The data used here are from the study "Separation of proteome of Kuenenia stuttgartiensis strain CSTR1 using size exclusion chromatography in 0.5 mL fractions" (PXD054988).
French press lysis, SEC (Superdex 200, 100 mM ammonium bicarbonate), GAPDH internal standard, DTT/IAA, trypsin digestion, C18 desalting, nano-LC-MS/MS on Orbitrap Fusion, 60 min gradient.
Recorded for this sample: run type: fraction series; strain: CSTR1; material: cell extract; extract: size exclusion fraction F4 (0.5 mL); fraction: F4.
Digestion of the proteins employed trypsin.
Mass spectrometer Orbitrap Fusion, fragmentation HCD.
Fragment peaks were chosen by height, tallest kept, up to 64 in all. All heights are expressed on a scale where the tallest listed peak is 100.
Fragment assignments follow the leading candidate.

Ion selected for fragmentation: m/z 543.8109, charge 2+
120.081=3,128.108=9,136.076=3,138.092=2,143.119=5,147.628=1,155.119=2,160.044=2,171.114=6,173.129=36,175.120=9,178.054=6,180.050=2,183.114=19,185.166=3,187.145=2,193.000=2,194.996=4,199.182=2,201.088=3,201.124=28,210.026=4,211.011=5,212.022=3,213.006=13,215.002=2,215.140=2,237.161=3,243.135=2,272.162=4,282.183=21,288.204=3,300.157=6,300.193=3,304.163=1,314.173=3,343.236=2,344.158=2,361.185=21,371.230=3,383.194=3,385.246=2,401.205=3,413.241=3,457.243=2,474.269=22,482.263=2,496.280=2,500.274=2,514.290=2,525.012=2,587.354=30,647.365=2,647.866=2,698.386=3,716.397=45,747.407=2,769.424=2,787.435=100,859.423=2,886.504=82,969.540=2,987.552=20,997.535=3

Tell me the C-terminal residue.
Arginine (R)

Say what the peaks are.
175.120 y1+ | 304.163 y2+ | 361.185 y3+ | 474.269 y4+ | 587.354 y5+ | 716.397 y6+ | 787.435 y7+ | 886.504 y8+ | 987.552 y9+ | 201.124 b2+ | 300.193 b3+ | 371.230 b4+ | 500.274 b5+ | 344.158 y3-NH3+ | 457.243 y4-NH3+ | 698.386 y6-H2O+ | 769.424 y7-H2O+ | 969.540 y9-H2O+ | 183.114 b2-H2O+ | 282.183 b3-H2O+ | 482.263 b5-H2O+ | 173.129 a2+ | 343.236 a4+ | 143.119 internal-VA-CO | 171.114 internal-VA | 201.088 internal-AE | 215.140 internal-EI-CO | 243.135 internal-EI | 272.162 internal-TVA | 300.157 internal-VAE | 314.173 internal-AEI | 401.205 internal-TVAE | 413.241 internal-VAEI

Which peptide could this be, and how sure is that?
VTVAEILGER
Reliability: confident, 99%
Alternatives: none found